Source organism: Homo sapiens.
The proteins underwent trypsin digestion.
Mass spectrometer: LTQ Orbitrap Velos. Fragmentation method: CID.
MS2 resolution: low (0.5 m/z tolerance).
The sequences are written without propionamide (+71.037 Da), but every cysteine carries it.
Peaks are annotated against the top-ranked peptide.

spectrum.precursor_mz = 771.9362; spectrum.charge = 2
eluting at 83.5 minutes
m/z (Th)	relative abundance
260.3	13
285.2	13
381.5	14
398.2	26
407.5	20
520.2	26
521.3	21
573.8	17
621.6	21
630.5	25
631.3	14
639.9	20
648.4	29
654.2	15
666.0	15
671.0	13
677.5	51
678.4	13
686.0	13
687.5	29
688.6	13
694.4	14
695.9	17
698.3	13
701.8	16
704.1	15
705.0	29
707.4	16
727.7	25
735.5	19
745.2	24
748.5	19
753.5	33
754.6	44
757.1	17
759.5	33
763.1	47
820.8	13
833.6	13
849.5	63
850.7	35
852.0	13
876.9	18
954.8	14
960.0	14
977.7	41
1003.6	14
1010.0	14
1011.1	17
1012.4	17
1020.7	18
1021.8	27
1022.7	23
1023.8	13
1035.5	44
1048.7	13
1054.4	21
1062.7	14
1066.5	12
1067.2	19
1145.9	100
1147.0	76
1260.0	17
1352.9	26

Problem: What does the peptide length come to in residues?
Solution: 15 residues in total.

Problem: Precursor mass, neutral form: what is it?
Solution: Subtract 1.00728 from the m/z and multiply the result by 2: 1541.858 Da.

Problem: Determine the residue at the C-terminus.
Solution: Lysine, written K.

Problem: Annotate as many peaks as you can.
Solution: y_11 (1145.9), y_11 M+1 (1147.0), y_8 (849.5), y_6 (677.5), prec-H2O++ (763.1), y_9 (977.7), y_8 M+1 (850.7), b_4 (398.2), y_12++ (630.5), y_3 (407.5), y_7 (748.5), b_7 (694.4), y_10 (1048.7), y_6 M+1 (678.4), y_2 (260.3)

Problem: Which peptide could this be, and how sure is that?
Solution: IGINPAQTAGNVFLK
Posterior probability: 99%
Competing matches: -

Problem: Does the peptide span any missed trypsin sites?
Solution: Zero.

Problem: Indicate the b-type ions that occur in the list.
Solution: b4 and b7.

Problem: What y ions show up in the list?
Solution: y2, y3, y6, y7, y8, y9, y10, y11 and y12.